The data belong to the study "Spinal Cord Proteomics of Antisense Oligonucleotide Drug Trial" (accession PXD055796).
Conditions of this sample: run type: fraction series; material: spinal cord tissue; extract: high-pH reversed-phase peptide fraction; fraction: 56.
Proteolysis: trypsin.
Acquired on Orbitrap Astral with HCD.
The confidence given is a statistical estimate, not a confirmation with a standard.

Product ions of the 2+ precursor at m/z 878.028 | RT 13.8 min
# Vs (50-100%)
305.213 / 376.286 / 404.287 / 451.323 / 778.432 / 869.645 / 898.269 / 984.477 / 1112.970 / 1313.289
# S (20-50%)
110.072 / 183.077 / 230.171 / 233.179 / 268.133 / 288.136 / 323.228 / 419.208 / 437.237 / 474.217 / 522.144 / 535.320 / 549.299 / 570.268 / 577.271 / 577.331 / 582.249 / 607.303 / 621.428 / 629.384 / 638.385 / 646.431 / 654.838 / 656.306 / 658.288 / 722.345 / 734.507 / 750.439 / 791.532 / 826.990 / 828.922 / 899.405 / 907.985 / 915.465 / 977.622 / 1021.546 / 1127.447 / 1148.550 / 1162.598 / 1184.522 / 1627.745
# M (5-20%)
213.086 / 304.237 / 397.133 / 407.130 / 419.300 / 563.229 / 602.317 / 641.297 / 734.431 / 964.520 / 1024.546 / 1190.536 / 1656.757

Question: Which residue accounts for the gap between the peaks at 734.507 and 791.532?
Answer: A difference of 57.025 is observed; it matches glycine (G), residue mass 57.021.

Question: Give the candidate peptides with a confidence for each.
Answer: (tmtpro)-VMGWVSGLGLK(tmtpro) (very strong)

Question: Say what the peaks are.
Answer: a1 376.286, y1 451.323, b1 404.287, tag ion 305.213, b4 778.432, y3 621.428, y5 791.532, y4 734.507, b2 535.320, internal-MGWV 474.217, y7 977.622, b7 1021.546, b6 964.520